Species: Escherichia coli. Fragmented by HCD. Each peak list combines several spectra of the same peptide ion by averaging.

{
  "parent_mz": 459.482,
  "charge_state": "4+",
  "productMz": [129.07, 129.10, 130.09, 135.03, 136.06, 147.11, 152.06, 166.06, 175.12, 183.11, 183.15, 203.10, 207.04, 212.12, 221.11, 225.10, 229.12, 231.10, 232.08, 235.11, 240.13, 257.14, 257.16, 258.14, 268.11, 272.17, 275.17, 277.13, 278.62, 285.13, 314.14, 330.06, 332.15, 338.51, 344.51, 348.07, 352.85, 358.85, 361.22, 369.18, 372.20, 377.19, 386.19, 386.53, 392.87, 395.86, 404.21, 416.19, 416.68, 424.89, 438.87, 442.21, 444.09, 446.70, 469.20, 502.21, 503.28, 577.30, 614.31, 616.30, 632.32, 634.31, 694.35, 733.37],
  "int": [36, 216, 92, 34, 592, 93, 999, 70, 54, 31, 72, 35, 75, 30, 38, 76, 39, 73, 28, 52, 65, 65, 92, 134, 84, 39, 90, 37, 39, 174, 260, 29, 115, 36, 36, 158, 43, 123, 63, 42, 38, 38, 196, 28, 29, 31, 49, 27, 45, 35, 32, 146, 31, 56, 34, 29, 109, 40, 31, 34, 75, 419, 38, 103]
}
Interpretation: HQTSGHIRFHGTDVSR
Confidence: fairly confident
PTMs: none
Monoisotopic mass: 1833.8983 Da
Intensity explained: 16%
Organism: Escherichia coli
Fragment annotation: y1 175.12, y3 361.22, y5 577.30, y6 634.31, y7 2+ 386.19, y9 3+ 358.85, y6-H2O 616.30, y7-H2O 2+ 377.19